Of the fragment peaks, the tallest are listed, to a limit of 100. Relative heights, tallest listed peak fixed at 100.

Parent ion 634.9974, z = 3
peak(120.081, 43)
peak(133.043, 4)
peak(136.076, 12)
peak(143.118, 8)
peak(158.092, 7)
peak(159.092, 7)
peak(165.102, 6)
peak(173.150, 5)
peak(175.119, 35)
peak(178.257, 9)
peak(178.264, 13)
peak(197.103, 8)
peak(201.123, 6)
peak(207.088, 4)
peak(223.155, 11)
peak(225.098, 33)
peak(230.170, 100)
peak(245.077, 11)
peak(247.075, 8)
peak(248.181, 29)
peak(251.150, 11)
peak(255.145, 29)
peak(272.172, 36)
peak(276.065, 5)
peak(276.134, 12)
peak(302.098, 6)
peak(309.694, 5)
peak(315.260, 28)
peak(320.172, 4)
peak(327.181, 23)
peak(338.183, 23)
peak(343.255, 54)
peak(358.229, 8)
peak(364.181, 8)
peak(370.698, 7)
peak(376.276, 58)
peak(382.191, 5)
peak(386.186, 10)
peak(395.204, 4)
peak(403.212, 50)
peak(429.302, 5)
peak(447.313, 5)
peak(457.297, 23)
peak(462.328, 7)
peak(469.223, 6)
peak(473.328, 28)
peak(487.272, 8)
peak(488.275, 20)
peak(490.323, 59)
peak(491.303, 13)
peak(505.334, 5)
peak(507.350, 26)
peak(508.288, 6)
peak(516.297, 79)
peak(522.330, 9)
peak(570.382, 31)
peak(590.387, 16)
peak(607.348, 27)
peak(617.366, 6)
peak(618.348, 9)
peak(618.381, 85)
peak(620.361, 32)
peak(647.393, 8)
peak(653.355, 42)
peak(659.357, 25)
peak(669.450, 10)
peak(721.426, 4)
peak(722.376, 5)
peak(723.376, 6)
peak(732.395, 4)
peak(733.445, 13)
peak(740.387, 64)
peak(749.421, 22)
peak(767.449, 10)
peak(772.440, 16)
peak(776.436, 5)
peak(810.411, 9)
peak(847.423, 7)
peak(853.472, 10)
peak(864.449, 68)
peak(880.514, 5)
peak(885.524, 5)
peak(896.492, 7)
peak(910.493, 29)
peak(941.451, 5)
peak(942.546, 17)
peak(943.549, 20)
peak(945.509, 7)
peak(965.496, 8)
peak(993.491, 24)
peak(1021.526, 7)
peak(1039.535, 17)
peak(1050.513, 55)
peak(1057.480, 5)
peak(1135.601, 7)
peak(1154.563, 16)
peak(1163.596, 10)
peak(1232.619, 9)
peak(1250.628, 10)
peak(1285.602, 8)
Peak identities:
ion	m/z
immonium F	120.081
y1-NH3	158.092
y1	175.119
internal SH-CO	197.103
internal LS	201.123
internal SH-H2O	207.088
internal HI-CO	223.155
internal SH	225.098
whole tag	230.170
internal DE	245.077
internal MD	247.075
internal HI	251.150
y2-NH3	255.145
y2	272.172
internal FQ	276.134
internal DEG	302.098
a1	315.260
internal LSH-H2O	320.172
y5 2+	327.181
internal LSH	338.183
b1	343.255
y6 2+	370.698
internal HIM	382.191
y3-NH3	386.186
internal GLSH	395.204
y3	403.212
a2	462.328
internal SHIM	469.223
b2	490.323
y4	516.297
a3	590.387
b3	618.381
y5	653.355
a4	721.426
y6-H2O	722.376
b4-NH3	732.395
y6	740.387
b4	749.421
b5-NH3	847.423
y7	853.472
b5	864.449
y8	910.493
a6	965.496
b6	993.491
y9-H2O	1021.526
y9	1039.535
b7	1050.513
a8	1135.601
y10	1154.563
b8	1163.596
b9-H2O	1232.619
b9	1250.628
y11	1285.602
Peptide call: [+229.1629]-IFQMDEGLSHIMPR (99%)
Mods: a TMT 6/10/11-plex tag on the N-terminus
Share of listed intensity explained: 67%
Order not shown by the fragments: none

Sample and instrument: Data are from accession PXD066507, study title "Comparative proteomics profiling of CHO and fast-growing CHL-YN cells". In terms of species, the sample is from Cricetulus griseus. Sample conditions: tmt channels: CHO-K1-IgG cells, CHL-YN-IgG cells, lung tissue (triplicates); fraction: 12. The peptides come from proteins digested with trypsin. Spectra were acquired by HCD fragmentation; the instrument was Orbitrap Fusion Lumos.